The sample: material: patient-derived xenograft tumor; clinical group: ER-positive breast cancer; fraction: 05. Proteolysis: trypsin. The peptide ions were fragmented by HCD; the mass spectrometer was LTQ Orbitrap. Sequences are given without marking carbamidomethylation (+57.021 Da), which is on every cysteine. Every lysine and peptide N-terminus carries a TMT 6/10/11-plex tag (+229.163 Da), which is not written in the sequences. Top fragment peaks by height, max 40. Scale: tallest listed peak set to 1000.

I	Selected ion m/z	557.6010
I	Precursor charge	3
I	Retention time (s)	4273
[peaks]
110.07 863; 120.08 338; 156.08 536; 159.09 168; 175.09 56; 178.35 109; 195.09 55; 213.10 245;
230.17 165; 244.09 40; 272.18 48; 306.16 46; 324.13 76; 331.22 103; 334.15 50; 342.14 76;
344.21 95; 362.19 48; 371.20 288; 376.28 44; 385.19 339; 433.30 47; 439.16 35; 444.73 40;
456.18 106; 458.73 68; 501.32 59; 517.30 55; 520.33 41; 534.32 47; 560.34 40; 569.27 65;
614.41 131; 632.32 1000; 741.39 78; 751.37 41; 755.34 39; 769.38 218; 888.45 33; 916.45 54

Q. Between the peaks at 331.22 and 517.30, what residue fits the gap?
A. gap=186.08; residue=tryptophan (W); residue mass=186.08

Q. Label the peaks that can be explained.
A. 156.08 is y1+ +H, 213.10 is y2+ +G, 342.14 is y3+ +E, 456.18 is y4+ +N, 569.27 is y5+ +L, 755.34 is y6+ +W, 331.22 is b1+ +T, 517.30 is b2+ +W, 632.32 is b3+ +D, 769.38 is b4+ +H, 385.19 is b4++, 916.45 is b5+ +F, 458.73 is b5++, 195.09 is y2-H2O+, 324.13 is y3-H2O+, 439.16 is y4-NH3+, 751.37 is b4-H2O+, 741.39 is a4+, 888.45 is a5+, 244.09 is NE internal, 306.16 is FW-CO internal, 334.15 is FW internal, 110.07 is immonium H, 120.08 is immonium F, 159.09 is immonium W, 230.17 is whole tag

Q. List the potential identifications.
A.
#1 TWDHFWLNEGH	99%

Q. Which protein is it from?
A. Leukotriene A-4 hydrolase (LTA4H, P09960, Homo sapiens), residues 311 to 321; it is shared, with other genes numbering 1.